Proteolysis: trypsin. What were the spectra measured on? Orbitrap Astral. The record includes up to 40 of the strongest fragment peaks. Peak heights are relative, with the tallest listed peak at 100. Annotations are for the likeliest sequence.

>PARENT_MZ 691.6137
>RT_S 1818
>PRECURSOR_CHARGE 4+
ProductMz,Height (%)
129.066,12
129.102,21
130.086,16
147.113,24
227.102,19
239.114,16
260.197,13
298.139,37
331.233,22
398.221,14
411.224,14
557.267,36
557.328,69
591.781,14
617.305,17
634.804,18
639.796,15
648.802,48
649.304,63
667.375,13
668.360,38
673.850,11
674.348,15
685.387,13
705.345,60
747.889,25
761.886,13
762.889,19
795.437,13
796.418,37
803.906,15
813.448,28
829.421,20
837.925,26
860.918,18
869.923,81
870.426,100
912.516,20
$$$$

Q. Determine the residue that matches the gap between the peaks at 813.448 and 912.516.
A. The observed gap, 99.068, agrees with the residue mass of valine (V), 99.068.

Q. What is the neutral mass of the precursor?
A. Computed: 2762.426 Da. Method: (m/z − 1.00728) × 4.

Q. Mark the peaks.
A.
870.426  b15^2 isotope
869.923  b15^2
557.328  y5
649.304  b11^2 isotope
705.345  b12^2
648.802  b11^2
668.360  y6-17
796.418  y7-17
298.139  int PEA
557.267  b5
813.448  y7
147.113  y1
331.233  y3
129.102  y1-18
912.516  y8
227.102  int PE
860.918  b15-18^2
130.086  y1-17
639.796  b11-18^2
591.781  b10^2
398.221  y7-18^2
411.224  int PEAL
761.886  b13^2
795.437  y7-18
260.197  y2
667.375  y6-18
685.387  y6

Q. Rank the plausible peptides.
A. ERGVDVLEM(+15.99)HNLLTDIVQQPEALK - 99%

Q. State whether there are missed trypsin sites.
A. 1, after R2.

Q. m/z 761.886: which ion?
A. m/z 761.886: b13^2, the first 13 residues (ERGVDVLEMHNLL), charge 2+.